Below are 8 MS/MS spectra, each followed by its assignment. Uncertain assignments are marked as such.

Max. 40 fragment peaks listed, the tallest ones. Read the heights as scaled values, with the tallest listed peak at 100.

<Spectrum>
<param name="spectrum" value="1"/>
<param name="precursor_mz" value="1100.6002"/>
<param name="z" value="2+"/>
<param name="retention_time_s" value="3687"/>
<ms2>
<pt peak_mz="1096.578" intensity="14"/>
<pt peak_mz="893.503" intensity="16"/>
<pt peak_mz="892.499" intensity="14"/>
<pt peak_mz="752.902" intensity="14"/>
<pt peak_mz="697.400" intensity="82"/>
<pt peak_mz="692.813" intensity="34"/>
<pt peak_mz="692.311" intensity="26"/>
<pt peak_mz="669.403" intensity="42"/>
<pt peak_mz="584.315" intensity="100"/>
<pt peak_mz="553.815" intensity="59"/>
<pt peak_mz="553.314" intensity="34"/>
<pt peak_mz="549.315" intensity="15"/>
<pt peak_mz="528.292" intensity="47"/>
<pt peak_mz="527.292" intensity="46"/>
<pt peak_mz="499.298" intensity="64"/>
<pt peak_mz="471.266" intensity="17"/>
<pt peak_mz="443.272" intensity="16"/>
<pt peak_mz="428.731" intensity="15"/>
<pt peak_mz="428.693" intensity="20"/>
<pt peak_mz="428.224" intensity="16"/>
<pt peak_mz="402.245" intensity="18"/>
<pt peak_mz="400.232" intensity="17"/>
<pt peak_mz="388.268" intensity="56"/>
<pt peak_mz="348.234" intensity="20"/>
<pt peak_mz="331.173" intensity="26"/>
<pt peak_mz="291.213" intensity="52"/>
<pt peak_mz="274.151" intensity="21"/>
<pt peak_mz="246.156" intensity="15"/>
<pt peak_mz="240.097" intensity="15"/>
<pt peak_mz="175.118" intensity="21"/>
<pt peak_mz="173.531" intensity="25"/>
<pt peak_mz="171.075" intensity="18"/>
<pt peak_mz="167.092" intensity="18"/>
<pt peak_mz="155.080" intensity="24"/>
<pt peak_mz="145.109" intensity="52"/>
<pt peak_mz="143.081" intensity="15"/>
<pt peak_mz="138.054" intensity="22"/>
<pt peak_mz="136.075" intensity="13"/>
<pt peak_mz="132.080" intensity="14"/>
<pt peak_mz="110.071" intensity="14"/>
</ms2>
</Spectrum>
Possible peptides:
1. (+144.10)-EGPVGLP(+15.99)GIDGRPGPIGPAGAR	medium, 70%
Identified fragments: 175.118 = y1 | 246.156 = y2 | 471.266 = y5 | 528.292 = y6 | 892.499 = y10 | 553.314 = y12^2 | 274.151 = b1 | 331.173 = b2 | 428.224 = b3 | 527.292 = b4 | 584.315 = b5 | 697.400 = b6 | 400.232 = a3 | 499.298 = a4 | 669.403 = a6 | 145.109 = cleaved tag

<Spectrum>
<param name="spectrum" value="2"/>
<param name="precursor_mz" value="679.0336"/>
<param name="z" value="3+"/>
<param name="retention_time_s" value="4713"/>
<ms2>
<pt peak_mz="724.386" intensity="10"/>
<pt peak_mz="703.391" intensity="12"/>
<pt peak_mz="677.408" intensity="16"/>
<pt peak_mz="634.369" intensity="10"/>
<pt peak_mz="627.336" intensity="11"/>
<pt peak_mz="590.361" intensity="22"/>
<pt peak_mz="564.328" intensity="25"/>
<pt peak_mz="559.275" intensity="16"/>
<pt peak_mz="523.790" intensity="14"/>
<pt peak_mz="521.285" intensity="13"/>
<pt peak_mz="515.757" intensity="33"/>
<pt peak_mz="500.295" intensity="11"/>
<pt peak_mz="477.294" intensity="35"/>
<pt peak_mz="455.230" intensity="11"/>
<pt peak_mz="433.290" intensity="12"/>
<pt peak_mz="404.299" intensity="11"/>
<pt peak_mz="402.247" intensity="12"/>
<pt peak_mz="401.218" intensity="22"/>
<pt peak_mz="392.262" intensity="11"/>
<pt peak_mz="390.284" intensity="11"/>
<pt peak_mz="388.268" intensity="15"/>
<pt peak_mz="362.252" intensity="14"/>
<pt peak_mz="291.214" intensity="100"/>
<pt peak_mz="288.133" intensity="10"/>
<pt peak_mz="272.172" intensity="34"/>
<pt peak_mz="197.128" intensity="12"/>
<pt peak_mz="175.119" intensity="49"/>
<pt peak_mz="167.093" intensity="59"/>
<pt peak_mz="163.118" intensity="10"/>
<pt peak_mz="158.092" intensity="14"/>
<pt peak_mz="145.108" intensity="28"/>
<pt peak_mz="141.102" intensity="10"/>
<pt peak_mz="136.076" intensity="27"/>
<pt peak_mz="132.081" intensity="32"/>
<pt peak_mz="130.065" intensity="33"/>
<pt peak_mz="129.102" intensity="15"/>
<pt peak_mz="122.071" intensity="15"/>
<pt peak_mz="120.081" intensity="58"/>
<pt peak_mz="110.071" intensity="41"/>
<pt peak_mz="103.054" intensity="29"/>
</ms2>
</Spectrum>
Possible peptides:
1. (+144.10)-YNVISH(+57.02)DSIQISWK(+144.10)	medium, 70%
2. (+144.10)-YNVISHD(+57.02)SIQISWK(+144.10)	very low, 5%
Identified fragments (top candidate): 291.214 = y1 | 477.294 = y2 | 564.328 = y3 | 677.408 = y4 | 521.285 = b3 | 634.369 = b4 | 515.757 = b7^2 | 559.275 = b8^2 | 703.391 = b5-H2O | 110.071 = imm. H | 136.076 = imm. Y | 145.108 = cleaved tag

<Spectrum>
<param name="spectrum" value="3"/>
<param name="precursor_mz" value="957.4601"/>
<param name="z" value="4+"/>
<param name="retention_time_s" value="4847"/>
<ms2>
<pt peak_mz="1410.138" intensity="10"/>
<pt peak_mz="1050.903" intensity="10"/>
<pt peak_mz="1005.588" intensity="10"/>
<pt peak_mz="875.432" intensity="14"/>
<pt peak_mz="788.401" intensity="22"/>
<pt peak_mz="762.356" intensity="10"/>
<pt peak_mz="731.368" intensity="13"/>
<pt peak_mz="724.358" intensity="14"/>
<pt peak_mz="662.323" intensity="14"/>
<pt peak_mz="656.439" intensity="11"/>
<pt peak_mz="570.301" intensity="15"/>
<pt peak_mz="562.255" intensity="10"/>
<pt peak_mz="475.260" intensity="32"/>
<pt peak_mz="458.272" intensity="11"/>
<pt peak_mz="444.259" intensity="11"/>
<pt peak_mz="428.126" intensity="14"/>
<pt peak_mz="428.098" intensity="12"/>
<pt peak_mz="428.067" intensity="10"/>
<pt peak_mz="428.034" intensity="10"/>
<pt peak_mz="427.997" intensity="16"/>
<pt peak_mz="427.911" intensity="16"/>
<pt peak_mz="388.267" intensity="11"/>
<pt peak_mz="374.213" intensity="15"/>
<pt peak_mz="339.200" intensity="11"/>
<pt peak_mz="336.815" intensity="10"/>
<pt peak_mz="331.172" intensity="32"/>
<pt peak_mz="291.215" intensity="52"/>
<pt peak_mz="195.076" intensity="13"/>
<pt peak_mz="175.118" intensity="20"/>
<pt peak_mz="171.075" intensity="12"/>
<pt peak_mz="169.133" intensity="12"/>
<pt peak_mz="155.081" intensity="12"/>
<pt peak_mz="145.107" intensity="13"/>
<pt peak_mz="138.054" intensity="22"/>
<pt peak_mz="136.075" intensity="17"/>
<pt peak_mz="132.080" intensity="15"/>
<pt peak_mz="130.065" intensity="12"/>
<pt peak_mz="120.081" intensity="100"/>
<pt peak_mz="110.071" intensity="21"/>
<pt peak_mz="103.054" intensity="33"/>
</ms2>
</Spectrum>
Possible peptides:
1. (+144.10)-ADIGC(+57.02)TPGSGK(+144.10)DYAGVFSDAGLTFTSSSGQQTAQR with an M+1 precursor	fairly high, 90%
Mods: an iTRAQ 4-plex tag on the N-terminus, carbamidomethylation on C5 and an iTRAQ 4-plex tag on K11 | Share of listed intensity explained: 45% | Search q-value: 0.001 | Order not shown by the fragments: A1-D2, G4-T6, P7-D12, Y13-S27, A33-Q34
Identified fragments: 175.118 = y1 | 374.213 = y3 | 475.260 = y4 | 731.368 = y6 | 788.401 = y7 | 875.432 = y8 | 331.172 = b2 | 444.259 = b3 | 762.356 = b6 | 724.358 = b12^2 | 155.081 = internal PG | 120.081 = imm. F | 136.075 = imm. Y | 145.107 = cleaved tag

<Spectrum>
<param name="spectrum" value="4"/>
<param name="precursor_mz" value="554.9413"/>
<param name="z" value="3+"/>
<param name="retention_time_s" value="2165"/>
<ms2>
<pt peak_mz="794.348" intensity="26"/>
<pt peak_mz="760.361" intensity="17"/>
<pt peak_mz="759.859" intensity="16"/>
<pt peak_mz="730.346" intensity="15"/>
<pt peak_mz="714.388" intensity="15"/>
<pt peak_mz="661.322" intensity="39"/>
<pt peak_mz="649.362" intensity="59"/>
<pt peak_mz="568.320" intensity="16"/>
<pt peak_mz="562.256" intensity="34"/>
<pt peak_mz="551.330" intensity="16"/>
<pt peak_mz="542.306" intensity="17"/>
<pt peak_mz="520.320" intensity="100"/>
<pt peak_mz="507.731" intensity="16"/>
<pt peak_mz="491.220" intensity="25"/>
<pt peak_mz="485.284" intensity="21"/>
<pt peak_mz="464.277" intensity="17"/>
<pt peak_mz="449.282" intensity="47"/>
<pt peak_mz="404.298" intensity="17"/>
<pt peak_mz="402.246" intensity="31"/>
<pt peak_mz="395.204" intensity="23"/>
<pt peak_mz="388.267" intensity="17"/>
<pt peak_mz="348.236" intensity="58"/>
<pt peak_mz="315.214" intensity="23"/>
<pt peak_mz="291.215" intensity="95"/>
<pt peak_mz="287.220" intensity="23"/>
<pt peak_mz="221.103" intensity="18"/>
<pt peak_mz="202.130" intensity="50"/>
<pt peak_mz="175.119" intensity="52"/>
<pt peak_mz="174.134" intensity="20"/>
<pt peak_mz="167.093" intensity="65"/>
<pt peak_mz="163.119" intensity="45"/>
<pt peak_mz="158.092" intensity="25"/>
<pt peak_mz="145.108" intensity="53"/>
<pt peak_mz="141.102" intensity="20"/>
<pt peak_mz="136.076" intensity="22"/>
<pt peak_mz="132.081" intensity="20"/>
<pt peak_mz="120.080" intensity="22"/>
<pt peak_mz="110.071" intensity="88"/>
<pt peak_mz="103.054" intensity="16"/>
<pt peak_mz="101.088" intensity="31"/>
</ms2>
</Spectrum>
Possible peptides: unknown

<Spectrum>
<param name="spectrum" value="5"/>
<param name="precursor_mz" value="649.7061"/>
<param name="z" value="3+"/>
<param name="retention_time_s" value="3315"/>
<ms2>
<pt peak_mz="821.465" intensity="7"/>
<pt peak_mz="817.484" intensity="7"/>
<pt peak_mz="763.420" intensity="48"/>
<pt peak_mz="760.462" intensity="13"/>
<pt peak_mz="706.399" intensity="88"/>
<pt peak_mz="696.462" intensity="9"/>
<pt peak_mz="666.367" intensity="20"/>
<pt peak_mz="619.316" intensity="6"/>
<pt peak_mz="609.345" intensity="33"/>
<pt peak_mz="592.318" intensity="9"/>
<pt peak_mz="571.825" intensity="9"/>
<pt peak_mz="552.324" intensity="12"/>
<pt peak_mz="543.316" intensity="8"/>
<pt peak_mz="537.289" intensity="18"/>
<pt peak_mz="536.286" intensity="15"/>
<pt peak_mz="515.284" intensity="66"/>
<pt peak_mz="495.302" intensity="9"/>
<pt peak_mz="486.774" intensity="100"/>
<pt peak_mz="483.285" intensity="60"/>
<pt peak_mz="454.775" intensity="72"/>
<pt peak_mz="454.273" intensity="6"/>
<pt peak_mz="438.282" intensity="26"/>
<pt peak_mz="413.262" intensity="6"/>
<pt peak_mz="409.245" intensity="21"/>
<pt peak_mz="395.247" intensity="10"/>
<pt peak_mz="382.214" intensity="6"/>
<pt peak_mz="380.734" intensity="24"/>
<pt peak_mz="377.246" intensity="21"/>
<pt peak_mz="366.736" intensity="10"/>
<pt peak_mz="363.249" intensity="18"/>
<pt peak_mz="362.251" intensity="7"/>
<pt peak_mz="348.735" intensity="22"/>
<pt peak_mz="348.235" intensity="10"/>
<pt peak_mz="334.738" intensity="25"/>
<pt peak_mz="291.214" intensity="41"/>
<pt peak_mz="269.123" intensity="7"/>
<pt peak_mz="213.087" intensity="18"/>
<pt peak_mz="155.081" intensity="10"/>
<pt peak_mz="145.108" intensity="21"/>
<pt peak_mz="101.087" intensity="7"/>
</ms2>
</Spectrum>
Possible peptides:
1. (+144.10)-M(+15.99)K(+144.10)PVPD(+57.02)LVPGNFK(+144.10)	very low, 35%
2. (+144.10)-MK(+144.10)P(+15.99)VPD(+57.02)LVPGNFK(+144.10)	very low, 10%
Identified fragments (top candidate): 291.214 = y1 | 438.282 = y2 | 552.324 = y3 | 609.345 = y4 | 706.399 = y5 | 760.462 = b4 | 380.734 = b4^2 | 515.284 = b6^2 | 571.825 = b7^2 | 592.318 = y4-NH3 | 537.289 = y8-NH3^2 | 696.462 = b4-CH4SO | 269.123 = internal PGN | 145.108 = cleaved tag

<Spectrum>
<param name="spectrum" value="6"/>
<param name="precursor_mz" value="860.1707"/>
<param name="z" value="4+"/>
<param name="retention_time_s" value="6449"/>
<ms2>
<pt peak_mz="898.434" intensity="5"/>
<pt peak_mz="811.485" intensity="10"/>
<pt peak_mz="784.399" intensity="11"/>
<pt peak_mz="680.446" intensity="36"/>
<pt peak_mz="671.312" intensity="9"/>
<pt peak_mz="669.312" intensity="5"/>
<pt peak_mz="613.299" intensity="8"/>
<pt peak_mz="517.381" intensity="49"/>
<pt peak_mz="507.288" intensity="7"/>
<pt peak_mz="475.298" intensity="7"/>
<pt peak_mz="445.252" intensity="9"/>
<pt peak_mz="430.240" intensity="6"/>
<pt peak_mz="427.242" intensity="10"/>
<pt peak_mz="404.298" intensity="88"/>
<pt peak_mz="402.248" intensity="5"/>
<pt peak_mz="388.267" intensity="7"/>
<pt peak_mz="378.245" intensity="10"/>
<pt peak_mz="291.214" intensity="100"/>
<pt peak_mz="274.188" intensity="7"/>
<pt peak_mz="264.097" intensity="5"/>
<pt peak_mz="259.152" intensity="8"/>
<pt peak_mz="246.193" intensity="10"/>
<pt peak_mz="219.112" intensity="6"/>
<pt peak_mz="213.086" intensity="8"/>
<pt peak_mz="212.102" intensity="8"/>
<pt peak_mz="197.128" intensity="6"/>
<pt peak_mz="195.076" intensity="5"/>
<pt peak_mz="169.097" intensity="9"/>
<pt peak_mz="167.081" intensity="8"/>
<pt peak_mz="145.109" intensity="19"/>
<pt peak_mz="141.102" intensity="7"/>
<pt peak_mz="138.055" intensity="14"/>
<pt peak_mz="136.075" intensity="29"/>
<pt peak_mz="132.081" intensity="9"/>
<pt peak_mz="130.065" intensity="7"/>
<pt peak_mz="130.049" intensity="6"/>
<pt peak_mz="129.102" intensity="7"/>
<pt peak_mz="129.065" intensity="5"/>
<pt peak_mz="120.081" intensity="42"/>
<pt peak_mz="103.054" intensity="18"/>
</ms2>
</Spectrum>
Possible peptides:
1. (+144.10)-NSVD(-18.01)ELNNNVEAVSQTSSSSFQYMYLLK(+144.10)	very low, 20%
2. (+144.10)-NSVDE(-18.01)LNNNVEAVSQTSSSSFQYMYLLK(+144.10)	very low, 15%
Identified fragments (top candidate): 291.214 = y1 | 404.298 = y2 | 517.381 = y3 | 680.446 = y4 | 811.485 = y5 | 259.152 = b1 | 445.252 = b3 | 671.312 = b5 | 784.399 = b6 | 898.434 = b7 | 274.188 = y1-NH3 | 427.242 = b3-H2O | 120.081 = imm. F | 136.075 = imm. Y | 145.109 = cleaved tag

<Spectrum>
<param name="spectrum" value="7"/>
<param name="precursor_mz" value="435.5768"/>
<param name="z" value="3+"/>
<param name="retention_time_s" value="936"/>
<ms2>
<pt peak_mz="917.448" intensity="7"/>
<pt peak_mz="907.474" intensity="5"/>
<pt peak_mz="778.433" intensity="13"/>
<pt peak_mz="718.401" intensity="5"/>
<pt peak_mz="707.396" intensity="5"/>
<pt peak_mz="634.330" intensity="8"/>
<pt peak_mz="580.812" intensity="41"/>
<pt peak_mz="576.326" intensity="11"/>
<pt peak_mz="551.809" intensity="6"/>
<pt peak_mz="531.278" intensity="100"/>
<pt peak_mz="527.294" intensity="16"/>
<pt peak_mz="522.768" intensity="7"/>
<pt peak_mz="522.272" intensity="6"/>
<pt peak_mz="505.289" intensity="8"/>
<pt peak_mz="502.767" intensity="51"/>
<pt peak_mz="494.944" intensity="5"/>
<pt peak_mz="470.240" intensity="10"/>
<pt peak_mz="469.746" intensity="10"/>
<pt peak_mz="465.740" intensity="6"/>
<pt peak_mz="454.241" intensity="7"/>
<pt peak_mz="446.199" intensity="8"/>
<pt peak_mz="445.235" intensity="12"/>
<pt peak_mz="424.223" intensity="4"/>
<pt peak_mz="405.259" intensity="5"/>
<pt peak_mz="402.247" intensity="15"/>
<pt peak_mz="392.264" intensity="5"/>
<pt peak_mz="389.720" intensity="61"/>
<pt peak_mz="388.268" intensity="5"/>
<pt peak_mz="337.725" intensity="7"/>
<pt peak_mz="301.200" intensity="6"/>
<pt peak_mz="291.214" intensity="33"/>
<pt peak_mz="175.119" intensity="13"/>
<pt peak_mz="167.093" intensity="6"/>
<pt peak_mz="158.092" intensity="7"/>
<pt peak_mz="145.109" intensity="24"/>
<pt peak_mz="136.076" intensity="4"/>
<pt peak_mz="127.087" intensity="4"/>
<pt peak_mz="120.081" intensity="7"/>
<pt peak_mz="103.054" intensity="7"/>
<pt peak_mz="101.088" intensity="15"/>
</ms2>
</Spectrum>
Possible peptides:
1. (+144.10)-VGPEAD(-18.01)K(+144.10)YR	fairly high, 85%
Mods: an iTRAQ 4-plex tag on the N-terminus, dehydration on D6 and an iTRAQ 4-plex tag on K7 | Share of listed intensity explained: 59% | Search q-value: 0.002 | Order not shown by the fragments: D6-Y8
Identified fragments: 175.119 = y1 | 707.396 = y4 | 778.433 = y5 | 389.720 = y5^2 | 907.474 = y6 | 454.241 = y6^2 | 502.767 = y7^2 | 531.278 = y8^2 | 301.200 = b2 | 527.294 = b4 | 158.092 = y1-NH3 | 445.235 = y6-H2O^2 | 522.272 = y8-H2O^2 | 522.768 = y8-NH3^2 | 136.076 = imm. Y | 145.109 = cleaved tag

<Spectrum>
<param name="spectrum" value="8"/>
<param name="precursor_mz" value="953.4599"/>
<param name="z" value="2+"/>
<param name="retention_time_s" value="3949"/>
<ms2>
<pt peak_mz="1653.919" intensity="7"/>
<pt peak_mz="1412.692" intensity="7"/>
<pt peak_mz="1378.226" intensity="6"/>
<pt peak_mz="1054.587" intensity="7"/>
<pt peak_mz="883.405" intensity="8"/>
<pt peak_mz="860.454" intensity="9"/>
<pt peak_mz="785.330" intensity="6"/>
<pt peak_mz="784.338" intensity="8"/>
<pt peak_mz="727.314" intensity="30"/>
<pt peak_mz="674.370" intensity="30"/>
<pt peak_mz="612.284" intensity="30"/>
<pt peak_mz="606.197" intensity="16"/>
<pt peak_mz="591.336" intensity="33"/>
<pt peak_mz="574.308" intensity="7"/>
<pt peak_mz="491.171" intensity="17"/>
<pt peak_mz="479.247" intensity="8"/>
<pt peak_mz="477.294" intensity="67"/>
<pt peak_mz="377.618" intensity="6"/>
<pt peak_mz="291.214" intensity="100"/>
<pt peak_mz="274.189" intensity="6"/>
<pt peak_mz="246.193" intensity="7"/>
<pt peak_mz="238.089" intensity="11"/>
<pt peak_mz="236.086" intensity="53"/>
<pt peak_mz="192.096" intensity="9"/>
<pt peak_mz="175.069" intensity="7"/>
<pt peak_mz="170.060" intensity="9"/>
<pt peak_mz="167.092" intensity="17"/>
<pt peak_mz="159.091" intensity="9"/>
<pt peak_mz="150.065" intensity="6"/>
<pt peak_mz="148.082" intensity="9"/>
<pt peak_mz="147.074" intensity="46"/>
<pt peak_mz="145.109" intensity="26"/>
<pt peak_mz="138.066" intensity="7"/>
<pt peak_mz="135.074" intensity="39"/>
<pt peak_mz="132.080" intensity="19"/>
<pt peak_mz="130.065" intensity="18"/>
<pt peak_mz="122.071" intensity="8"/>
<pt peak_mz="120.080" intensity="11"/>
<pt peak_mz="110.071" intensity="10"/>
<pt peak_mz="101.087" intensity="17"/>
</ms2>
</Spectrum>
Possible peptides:
1. (+144.10)-H(+57.02)GTDDGVVWM(+15.99)NWK(+144.10)	low, 55%
2. (+144.10)-H(+57.02)GTDDGVVW(+15.99)MNWK(+144.10)	very low, 15%
Identified fragments (top candidate): 291.214 = y1 | 477.294 = y2 | 591.336 = y3 | 612.284 = b4 | 727.314 = b5 | 784.338 = b6 | 883.405 = b7 | 274.189 = y1-NH3 | 574.308 = y3-NH3 | 674.370 = y4-CH4SO | 860.454 = y5-CH4SO | 479.247 = b3-H2O | 110.071 = imm. H | 159.091 = imm. W | 145.109 = cleaved tag

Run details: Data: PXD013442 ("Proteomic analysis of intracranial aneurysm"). The sample comes from Homo sapiens. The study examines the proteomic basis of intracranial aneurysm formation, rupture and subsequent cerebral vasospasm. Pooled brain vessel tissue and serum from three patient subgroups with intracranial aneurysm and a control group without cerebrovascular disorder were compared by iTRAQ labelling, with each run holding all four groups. The digesting enzyme was trypsin. Fragment spectra were generated by HCD and measured on LTQ Orbitrap.